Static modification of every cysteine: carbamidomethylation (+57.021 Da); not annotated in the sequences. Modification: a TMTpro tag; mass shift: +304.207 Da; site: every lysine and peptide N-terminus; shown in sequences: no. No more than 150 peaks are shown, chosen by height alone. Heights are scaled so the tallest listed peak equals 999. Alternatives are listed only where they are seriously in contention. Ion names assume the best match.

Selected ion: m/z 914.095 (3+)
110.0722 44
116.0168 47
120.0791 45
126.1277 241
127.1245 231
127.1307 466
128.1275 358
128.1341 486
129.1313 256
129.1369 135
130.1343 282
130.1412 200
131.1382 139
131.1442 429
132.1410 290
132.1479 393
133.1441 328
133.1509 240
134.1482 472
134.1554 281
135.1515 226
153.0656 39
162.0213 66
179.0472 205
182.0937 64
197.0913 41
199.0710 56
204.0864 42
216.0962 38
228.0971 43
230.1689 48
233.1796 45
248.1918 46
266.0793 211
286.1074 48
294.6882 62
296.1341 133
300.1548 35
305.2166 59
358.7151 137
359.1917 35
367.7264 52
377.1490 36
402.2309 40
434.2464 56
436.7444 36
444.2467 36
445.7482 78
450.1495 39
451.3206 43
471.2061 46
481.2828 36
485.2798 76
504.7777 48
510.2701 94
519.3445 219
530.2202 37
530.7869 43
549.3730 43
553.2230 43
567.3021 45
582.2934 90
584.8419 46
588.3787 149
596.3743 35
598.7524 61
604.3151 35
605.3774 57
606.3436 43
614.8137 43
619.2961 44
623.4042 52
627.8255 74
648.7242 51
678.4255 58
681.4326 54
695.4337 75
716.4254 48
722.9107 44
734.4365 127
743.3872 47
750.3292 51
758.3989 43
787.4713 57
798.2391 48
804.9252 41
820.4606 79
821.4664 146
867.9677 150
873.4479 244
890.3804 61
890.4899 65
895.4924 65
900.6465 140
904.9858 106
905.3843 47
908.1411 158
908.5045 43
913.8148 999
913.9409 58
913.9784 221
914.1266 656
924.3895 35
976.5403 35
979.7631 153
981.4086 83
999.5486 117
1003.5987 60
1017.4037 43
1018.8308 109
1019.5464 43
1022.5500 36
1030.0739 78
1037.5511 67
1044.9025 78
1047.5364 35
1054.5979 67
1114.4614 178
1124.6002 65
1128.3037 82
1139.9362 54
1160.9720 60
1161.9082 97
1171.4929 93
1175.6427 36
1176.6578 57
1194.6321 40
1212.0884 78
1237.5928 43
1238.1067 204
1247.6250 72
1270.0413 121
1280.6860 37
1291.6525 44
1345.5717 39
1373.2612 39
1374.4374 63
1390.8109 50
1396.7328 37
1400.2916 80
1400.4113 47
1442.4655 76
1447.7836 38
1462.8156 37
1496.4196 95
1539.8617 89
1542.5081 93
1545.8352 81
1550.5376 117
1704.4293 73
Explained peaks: 110.07 = H immonium, 126.13 = reporter, 127.12 = reporter, 127.13 = reporter, 128.13 = reporter, 128.13 = reporter, 129.13 = reporter, 129.14 = reporter, 130.13 = reporter, 130.14 = reporter, 131.14 = reporter, 131.14 = reporter, 132.14 = reporter, 132.15 = reporter, 133.14 = reporter, 133.15 = reporter, 134.15 = reporter, 134.16 = reporter, 135.15 = reporter, 179.05 = y1, 266.08 = y2, 296.13 = internal GHT, 359.19 = internal SGTL, 519.34 = b2, 588.38 = b3-H2O, 716.43 = b4-H2O, 734.44 = b4, 821.47 = b5, 890.49 = b6-H2O, 908.50 = b6, 1017.40 = y9, 1019.55 = b7-H2O, 1037.55 = b7, 1114.46 = y10, 1171.49 = y11, 1238.11 = b22++, 1345.57 = y13
Putative IDs: {"TLSQSSESGTLSSGPPGHTMEVSC": "fairly high"}
PTMs: only the fixed ones; Formula: C105[13C]7H183N29[15N]2O44S2; Bonds covered: 11 of 23; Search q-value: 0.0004; From protein: Protein NDRG2 (NDRG2, Q9UN36); Location: 348-371; Species: Homo sapiens; Measured neutral mass: 2739.263 Da; Order not fixed by the main ion series: T1-L2, S3-Q4, S8-L11, P16-V22

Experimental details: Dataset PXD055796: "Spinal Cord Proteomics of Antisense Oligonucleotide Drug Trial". The biological source of the sample is Homo sapiens. Experimental condition: run type: fraction series; material: spinal cord tissue; extract: high-pH reversed-phase peptide fraction; fraction: 54. Proteolytic enzyme: trypsin. The peptide ions were fragmented by HCD; the mass spectrometer was Orbitrap Astral.